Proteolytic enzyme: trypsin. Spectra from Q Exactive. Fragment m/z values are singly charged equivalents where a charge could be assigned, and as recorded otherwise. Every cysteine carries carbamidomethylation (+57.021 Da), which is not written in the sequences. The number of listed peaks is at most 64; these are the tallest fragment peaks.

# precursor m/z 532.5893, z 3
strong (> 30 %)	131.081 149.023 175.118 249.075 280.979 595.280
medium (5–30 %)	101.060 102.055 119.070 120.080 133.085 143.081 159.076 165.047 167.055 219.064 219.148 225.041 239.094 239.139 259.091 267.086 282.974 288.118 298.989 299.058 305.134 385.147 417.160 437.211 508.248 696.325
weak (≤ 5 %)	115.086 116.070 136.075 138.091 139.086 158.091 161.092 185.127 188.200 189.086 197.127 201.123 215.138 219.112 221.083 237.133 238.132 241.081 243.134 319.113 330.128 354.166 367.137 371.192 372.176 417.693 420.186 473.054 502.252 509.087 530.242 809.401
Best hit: SAEEIAADLTSAFDR (prob. 99%)
Theoretical neutral mass: 1594.7475 Da
Mass error: -0.9 ppm
Intensity explained: 33%
Backbone bonds with an ion: 9 of 14
Observed mass: 1594.746 Da
Stretches of unproven order: S1-A2, A6-L9, F13-D14
Fragment assignments: 175.118: y1, 437.211: y3, 219.112: y3^2, 508.248: y4, 595.280: y5, 696.325: y6, 159.076: b2, 288.118: b3, 417.160: b4, 530.242: b5, 158.091: y1-17, 420.186: y3-17, 131.081: a2, 502.252: a5, 330.128: int(AEE), 354.166: int(EEI-18), 371.192: int(IAAD), 372.176: int(EEI), 102.055: imm(E), 120.080: imm(F)